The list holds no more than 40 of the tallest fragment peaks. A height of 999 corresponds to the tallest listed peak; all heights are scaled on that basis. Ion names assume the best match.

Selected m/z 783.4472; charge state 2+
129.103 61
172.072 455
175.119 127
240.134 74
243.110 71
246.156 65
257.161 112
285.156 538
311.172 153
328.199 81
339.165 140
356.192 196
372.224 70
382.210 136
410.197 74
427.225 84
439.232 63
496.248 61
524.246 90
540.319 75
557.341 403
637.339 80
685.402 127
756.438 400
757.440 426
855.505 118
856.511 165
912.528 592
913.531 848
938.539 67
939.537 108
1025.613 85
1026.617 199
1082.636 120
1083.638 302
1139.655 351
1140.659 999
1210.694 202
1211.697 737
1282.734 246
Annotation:
175.12	y1
246.16	y2
557.34	y5
685.40	y6
756.44	y7
855.51	y8
912.53	y9
1025.61	y10
1082.64	y11
1139.66	y12
1210.69	y13
172.07	b2
285.16	b3
356.19	b4
540.32	y5-NH3
339.17	b4-NH3
524.25	b7-NH3
257.16	a3
328.20	a4
Call: GNLAAGGLGVAQPLTAR
Match confidence: 0.99
Alternative assignments: none close
Modified residues: none
Chemical formula: C67H116N22O21
Monoisotopic mass: 1564.8685 Da
Mass error: +7.2 ppm
Intensity explained: 46%
Bond coverage: 13 of 16
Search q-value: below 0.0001
Source protein: Glutathione synthetase (gshB, A0AAQ0FLY5)
Location: 238-254
Precursor neutral mass: 1564.880 Da
Order not fixed by the main ion series: G1-N2, P13-T15

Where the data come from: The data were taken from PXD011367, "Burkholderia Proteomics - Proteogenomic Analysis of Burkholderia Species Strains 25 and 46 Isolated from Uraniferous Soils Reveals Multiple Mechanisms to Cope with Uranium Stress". Taxonomy: Burkholderia sp. H5.7(2011). Conditions of this sample: strain: SRS-46; genome: SAMN08567954; material: cells; treatment: uranyl nitrate; dose: 1000 µM uranium; time: 1 day; medium: 4 M medium with 0.04% yeast extract. The digest was prepared with trypsin. Mass spectrometer used: Q Exactive.